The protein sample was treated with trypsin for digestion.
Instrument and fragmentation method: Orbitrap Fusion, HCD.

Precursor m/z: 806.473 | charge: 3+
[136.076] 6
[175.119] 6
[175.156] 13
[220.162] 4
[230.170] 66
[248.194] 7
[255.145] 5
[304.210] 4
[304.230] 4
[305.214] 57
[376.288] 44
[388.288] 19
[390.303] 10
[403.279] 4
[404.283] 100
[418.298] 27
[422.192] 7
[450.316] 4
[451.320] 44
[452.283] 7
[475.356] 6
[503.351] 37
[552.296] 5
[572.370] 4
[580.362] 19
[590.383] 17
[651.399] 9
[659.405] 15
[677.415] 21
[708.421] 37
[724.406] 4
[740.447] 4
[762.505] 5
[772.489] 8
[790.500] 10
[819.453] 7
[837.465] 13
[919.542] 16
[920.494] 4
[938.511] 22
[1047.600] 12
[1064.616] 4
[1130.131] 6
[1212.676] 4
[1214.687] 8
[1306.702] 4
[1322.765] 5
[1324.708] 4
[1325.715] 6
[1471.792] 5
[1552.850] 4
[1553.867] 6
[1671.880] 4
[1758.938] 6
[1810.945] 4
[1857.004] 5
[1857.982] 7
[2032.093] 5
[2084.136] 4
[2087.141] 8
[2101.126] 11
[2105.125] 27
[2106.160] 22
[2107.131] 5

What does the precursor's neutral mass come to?
Taking the proton mass 1.00728 off the m/z and then multiplying by 3 gives 2416.397 Da.

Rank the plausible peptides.
(tmtpro)-VVSSIEQK(tmtpro)TEGAEK(tmtpro) (99%)

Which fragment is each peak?
mz,ion
451.320,y1
580.362,y2
651.399,y3
708.421,y4
837.465,y5
938.511,y6
404.283,b1
503.351,b2
590.383,b3
677.415,b4
790.500,b5
919.542,b6
1047.600,b7
740.447,b8^2+
819.453,y5-H2O
920.494,y6-H2O
572.370,b3-H2O
659.405,b4-H2O
772.489,b5-H2O
376.288,a1
475.356,a2
762.505,a5
305.214,intact tag

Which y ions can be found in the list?
y1, y2, y3, y4, y5 and y6.

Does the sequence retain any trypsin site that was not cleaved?
Yes; the enzyme missed 1, after K8.

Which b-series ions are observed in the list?
b1, b2, b3, b4, b5, b6, b7 and b8.

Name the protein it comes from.
14-3-3 protein zeta/delta (Ywhaz, P63102), residues 61 to 74.